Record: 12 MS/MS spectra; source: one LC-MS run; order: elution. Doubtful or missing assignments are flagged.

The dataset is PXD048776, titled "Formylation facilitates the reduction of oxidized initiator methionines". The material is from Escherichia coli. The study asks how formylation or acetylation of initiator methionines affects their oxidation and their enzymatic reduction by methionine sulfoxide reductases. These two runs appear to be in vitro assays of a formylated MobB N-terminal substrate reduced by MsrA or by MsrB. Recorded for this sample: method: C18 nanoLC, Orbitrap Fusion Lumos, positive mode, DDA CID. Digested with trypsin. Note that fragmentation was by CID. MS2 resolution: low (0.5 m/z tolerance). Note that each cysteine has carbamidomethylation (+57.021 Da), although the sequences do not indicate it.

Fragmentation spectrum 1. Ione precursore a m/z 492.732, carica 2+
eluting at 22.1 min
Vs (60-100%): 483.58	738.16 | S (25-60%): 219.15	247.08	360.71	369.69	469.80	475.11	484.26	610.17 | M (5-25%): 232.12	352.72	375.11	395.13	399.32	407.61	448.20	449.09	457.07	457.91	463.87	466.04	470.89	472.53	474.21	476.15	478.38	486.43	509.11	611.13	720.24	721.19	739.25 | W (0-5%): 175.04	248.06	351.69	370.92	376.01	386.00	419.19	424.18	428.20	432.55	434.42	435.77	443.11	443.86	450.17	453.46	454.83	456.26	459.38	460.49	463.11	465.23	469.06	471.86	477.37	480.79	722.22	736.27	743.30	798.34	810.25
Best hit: FVQTNM[+31.9898]GR (prob. 90%)
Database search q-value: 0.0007
Precursor neutral mass: 983.449 Da
Stretches of unproven order: F1-V2
Labelled peaks: 175.04 -> y1, 219.15 -> a2, 232.12 -> y2, 247.08 -> b2, 360.71 -> y6-18(2+), 369.69 -> y6(2+), 375.11 -> b3, 376.01 -> b3 isotope, 395.13 -> y3, 448.20 -> a4, 483.58 -> p-18(2+), 509.11 -> y4, 610.17 -> y5, 611.13 -> y5 isotope, 720.24 -> y6-18, 721.19 -> y6-17, 722.22 -> y6-17 isotope, 736.27 -> b6-17, 738.16 -> y6, 739.25 -> y6 isotope, 810.25 -> b7

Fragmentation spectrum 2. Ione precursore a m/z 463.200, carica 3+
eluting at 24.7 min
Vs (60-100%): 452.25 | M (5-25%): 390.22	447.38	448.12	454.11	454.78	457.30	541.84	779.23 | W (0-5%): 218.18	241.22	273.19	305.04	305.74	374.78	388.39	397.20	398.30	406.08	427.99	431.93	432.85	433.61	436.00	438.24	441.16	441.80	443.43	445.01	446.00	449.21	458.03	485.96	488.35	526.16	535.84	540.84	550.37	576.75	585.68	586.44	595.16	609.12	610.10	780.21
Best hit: MKGEM[+31.9898]PSDFDAK (prob. 75%); or M[+31.9898]KGEMPSDFDAK (prob. 15%)
Localization is not certain.
Precursor neutral mass: 1386.578 Da
Labelled peaks, assuming the first: 218.18 -> y2, 305.04 -> b5(2+), 390.22 -> y7(2+), 397.20 -> b7(2+), 454.78 -> b8(2+), 457.30 -> p-18(3+), 595.16 -> y5, 609.12 -> b5, 779.23 -> y7, 780.21 -> y7 isotope

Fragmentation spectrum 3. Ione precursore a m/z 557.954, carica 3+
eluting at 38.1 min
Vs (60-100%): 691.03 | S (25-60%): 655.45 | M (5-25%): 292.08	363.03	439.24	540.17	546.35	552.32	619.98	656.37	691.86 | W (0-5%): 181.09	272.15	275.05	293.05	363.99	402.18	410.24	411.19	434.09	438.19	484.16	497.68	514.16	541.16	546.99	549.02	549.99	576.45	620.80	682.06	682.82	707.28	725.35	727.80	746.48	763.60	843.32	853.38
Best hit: M[+31.9898]QAASGQLQQSHLLK (prob. 85%)
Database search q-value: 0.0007
Precursor neutral mass: 1670.840 Da
Stretches of unproven order: M1-Q2, G6-K15
Labelled peaks: 275.05 -> b2-17, 292.08 -> b2, 363.03 -> b3, 363.99 -> b3 isotope, 434.09 -> b4, 552.32 -> p-18(3+), 576.45 -> y10(2+), 619.98 -> y11(2+), 655.45 -> y12(2+), 691.03 -> y13(2+)

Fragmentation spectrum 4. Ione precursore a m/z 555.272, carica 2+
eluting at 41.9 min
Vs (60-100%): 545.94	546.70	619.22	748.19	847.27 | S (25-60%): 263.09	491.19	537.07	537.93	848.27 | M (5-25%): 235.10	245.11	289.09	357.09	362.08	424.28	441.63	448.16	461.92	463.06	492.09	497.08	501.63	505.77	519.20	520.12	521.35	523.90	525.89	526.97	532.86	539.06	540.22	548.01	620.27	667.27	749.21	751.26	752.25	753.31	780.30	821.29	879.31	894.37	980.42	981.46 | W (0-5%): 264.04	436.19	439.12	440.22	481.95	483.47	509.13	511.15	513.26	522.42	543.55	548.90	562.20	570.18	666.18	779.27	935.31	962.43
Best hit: VYVEGAW[+15.9949]NR (prob. 75%)
Precursor neutral mass: 1108.529 Da
Labelled peaks: 235.10 -> a2, 245.11 -> b2-18, 263.09 -> b2, 289.09 -> y2, 362.08 -> b3, 424.28 -> y7(2+), 491.19 -> y3 or b4, 505.77 -> y8(2+), 545.94 -> p-18(2+), 562.20 -> y4, 619.22 -> y5, 620.27 -> y5 isotope, 748.19 -> y6, 749.21 -> y6 isotope, 821.29 -> b7, 847.27 -> y7, 848.27 -> y7 isotope, 935.31 -> b8

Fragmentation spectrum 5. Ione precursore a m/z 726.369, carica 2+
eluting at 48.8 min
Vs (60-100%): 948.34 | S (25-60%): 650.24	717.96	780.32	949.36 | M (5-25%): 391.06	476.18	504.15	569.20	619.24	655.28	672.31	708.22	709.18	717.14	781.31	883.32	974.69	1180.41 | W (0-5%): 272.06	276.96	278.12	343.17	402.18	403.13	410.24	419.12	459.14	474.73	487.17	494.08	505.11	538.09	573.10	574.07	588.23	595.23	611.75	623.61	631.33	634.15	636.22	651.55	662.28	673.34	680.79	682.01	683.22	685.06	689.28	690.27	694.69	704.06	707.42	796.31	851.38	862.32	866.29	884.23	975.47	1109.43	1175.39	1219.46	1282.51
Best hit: LM[+31.9898]NLPAPNPEAPR (prob. 85%)
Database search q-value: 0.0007
Precursor neutral mass: 1450.723 Da
Stretches of unproven order: L1-M2, P9-E10, P12-R13
Labelled peaks: 272.06 -> y2, 276.96 -> b2, 343.17 -> y3, 391.06 -> b3, 474.73 -> y9(2+), 476.18 -> a4, 487.17 -> b4-17, 504.15 -> b4, 505.11 -> b4 isotope, 569.20 -> y5, 588.23 -> y11(2+), 655.28 -> b6-17, 672.31 -> b6, 673.34 -> b6 isotope, 683.22 -> y6, 717.14 -> p-18(2+), 780.32 -> y7, 781.31 -> y7 isotope, 851.38 -> y8, 866.29 -> b8-17, 883.32 -> b8, 884.23 -> b8 isotope, 948.34 -> y9, 949.36 -> y9 isotope, 1109.43 -> b10, 1180.41 -> b11

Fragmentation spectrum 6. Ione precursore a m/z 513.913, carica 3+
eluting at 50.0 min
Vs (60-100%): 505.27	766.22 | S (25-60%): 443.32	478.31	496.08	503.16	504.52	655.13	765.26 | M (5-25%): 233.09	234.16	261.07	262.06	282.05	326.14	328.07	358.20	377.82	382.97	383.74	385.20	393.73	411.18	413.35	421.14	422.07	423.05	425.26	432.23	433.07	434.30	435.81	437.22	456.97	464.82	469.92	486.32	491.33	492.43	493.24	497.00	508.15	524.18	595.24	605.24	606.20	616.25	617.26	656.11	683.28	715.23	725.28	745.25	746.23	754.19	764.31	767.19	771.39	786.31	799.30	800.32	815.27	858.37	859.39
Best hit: SRDDLQAVM[+15.9949]AM[+31.9898]VR (prob. 90%)
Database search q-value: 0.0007
Precursor neutral mass: 1538.717 Da
Stretches of unproven order: S1-Q6, M9-A10, M11-V12
Labelled peaks: 328.07 -> y5(2+), 358.20 -> b6(2+), 377.82 -> y6(2+), 393.73 -> b7(2+), 413.35 -> y7(2+), 437.22 -> y3, 443.32 -> b8(2+), 655.13 -> y5, 656.11 -> y5 isotope, 683.28 -> b12(2+), 715.23 -> b6, 786.31 -> b7

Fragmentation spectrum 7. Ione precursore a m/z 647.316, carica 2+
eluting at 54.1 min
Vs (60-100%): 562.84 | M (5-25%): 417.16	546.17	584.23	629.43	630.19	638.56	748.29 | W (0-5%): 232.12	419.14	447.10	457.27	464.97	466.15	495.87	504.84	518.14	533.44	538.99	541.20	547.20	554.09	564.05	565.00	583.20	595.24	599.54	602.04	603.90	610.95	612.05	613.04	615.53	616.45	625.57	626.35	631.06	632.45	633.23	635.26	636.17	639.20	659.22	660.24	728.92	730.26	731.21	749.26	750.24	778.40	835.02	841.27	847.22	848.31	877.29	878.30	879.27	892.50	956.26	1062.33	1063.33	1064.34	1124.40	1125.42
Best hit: [+26.0157]-ASDFVLAM[+15.9949]GQGR (prob. 85%)
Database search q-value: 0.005
Precursor neutral mass: 1292.617 Da
Stretches of unproven order: A1-F4, G9-Q10, G11-R12
Labelled peaks: 232.12 -> y2, 417.16 -> y4, 447.10 -> b4, 635.26 -> y6, 659.22 -> b6, 660.24 -> b6 isotope, 730.26 -> b7, 748.29 -> y7, 749.26 -> y7 isotope, 877.29 -> b8, 878.30 -> b8 isotope, 1062.33 -> b10

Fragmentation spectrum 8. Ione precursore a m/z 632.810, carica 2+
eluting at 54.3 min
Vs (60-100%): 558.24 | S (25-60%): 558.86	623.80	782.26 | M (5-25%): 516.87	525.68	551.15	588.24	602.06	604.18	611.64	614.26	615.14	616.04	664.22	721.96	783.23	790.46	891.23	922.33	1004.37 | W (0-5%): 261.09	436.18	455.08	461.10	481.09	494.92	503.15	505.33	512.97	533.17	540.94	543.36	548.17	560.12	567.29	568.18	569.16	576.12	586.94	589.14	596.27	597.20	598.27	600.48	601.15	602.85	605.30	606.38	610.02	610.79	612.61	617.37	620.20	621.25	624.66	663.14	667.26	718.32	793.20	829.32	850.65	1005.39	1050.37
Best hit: LTQEQ[+0.9840]LDNFR (prob. 70%)
Precursor neutral mass: 1263.605 Da
Labelled peaks: 436.18 -> y3, 455.08 -> b4-17, 516.87 -> y8-18(2+), 533.17 -> y4-18, 551.15 -> y4, 601.15 -> b5, 623.80 -> p-18(2+), 664.22 -> y5, 793.20 -> y6, 829.32 -> b7, 922.33 -> y7, 1050.37 -> y8

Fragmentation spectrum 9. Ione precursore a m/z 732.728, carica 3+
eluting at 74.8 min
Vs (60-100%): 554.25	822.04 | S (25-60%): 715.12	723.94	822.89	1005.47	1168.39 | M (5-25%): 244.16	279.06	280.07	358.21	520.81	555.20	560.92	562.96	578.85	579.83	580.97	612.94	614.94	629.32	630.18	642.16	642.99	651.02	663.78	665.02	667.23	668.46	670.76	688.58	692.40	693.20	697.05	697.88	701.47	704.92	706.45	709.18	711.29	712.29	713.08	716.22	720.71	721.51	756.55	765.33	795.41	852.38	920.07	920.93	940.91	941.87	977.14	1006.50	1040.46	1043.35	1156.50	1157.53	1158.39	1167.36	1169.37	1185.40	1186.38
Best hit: VQGVDLGNM[+15.9949]IITSGQIPVNPK (prob. 90%)
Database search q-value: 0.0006
Precursor neutral mass: 2195.162 Da
Stretches of unproven order: V1-I10, P17-V18, P20-K21
Labelled peaks: 244.16 -> y2, 358.21 -> y3, 520.81 -> y10(2+), 554.25 -> y5, 555.20 -> y5 isotope, 578.85 -> b11(2+), 629.32 -> b12(2+), 663.78 -> b13-18(2+), 667.23 -> y6, 692.40 -> b14-18(2+), 701.47 -> b14(2+), 765.33 -> b15(2+) or b8-18, 795.41 -> y7, 822.04 -> b16(2+), 852.38 -> y8, 920.07 -> b18(2+), 977.14 -> b19(2+), 1040.46 -> y10, 1043.35 -> b10, 1156.50 -> b11, 1157.53 -> b11 isotope

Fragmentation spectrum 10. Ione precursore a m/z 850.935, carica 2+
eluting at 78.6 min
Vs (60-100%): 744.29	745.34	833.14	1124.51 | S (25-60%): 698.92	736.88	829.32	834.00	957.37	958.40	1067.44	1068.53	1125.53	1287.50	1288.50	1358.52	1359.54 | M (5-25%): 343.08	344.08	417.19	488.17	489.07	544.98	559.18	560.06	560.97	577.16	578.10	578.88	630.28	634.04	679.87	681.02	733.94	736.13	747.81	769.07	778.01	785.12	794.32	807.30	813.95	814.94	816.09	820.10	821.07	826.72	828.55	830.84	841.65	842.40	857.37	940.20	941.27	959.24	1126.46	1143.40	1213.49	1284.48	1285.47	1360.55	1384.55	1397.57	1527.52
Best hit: NDIAM[+31.9898]GPLINAAALER (prob. 90%)
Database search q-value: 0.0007
Precursor neutral mass: 1699.855 Da
Stretches of unproven order: N1-D2, P7-L8, E15-R16
Labelled peaks: 343.08 -> b3, 417.19 -> y3, 488.17 -> y4, 559.18 -> y5, 577.16 -> b5, 578.10 -> b5 isotope, 630.28 -> y6, 634.04 -> b6, 679.87 -> y13(2+), 736.88 -> y14(2+), 744.29 -> y7, 857.37 -> y8, 957.37 -> b9, 1067.44 -> y10, 1068.53 -> y10 isotope, 1124.51 -> y11, 1125.53 -> y11 isotope, 1213.49 -> b12, 1284.48 -> b13, 1287.50 -> y12, 1288.50 -> y12 isotope, 1358.52 -> y13, 1359.54 -> y13 isotope, 1397.57 -> b14

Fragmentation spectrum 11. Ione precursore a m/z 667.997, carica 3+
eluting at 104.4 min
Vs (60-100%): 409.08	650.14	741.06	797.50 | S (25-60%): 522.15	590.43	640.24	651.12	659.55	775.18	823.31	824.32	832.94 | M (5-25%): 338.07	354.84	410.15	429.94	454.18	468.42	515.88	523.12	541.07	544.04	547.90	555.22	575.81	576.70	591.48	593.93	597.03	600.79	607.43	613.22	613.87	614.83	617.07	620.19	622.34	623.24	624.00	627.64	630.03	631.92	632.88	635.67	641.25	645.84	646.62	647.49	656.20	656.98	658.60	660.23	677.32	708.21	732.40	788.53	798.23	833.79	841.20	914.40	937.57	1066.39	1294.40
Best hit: LAVGLYDGM[+31.9898]NLDWLAYR (prob. 85%)
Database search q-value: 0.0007
Precursor neutral mass: 2000.969 Da
Stretches of unproven order: L1-L5, M9-N10
Labelled peaks: 338.07 -> y2, 354.84 -> y5(2+), 409.08 -> y3, 410.15 -> y3 isotope, 454.18 -> b5, 522.15 -> y4, 523.12 -> y4 isotope, 590.43 -> b11(2+), 607.43 -> y9(2+), 617.07 -> b6, 635.67 -> y10(2+), 708.21 -> y5, 732.40 -> b7, 741.06 -> b13(2+), 775.18 -> y12(2+), 788.53 -> b14-18(2+), 797.50 -> b14(2+), 823.31 -> y6, 832.94 -> b15(2+), 914.40 -> b16(2+), 1066.39 -> b10, 1294.40 -> b12

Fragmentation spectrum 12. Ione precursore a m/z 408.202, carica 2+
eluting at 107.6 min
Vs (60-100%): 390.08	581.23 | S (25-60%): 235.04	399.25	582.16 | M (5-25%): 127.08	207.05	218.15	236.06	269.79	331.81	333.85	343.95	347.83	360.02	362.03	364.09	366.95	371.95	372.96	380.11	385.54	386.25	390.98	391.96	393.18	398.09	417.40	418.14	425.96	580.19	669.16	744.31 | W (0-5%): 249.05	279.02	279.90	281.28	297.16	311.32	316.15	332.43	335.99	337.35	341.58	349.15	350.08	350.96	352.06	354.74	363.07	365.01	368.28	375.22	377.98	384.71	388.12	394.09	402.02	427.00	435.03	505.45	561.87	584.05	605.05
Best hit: AM[+31.9898]YSIAK (prob. 90%)
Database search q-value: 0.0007
Precursor neutral mass: 814.389 Da
Stretches of unproven order: S4-I5
Labelled peaks: 207.05 -> a2, 218.15 -> y2, 235.04 -> b2, 372.96 -> y6(2+), 380.11 -> b3-18, 398.09 -> b3, 399.25 -> p-18(2+), 418.14 -> y4, 580.19 -> b5-18, 581.23 -> y5, 582.16 -> y5 isotope, 669.16 -> b6, 744.31 -> y6